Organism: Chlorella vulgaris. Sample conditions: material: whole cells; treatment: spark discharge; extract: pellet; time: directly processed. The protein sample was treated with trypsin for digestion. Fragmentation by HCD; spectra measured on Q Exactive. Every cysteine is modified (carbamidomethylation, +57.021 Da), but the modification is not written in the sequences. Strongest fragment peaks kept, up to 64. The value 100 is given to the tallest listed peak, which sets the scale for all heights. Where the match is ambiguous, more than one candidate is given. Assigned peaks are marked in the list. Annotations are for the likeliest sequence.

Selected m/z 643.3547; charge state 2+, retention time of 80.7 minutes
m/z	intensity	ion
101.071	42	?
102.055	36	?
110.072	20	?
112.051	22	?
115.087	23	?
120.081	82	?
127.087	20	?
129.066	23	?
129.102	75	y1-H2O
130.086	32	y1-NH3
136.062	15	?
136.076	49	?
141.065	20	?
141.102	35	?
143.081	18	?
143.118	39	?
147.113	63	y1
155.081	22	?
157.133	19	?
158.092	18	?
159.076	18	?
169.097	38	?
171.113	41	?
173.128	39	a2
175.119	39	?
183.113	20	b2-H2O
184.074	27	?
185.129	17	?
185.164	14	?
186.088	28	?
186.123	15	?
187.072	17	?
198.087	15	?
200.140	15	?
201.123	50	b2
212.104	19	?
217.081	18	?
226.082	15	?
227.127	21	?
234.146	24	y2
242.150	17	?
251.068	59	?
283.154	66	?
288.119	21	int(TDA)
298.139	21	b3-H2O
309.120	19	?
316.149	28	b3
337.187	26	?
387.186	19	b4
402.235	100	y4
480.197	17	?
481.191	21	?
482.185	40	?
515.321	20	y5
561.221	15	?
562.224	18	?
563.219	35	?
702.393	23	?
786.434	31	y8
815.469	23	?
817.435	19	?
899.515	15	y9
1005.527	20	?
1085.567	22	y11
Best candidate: VTDALDGVLPASK, 99%
PTMs: none | Theoretical neutral mass: 1284.6925 Da | Share of listed intensity explained: 31% | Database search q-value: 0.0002 | Taxon: Chlorella vulgaris | Precursor neutral mass: 1284.695 Da | Order not fixed by the main ion series: V1-T2, D6-V8, P10-A11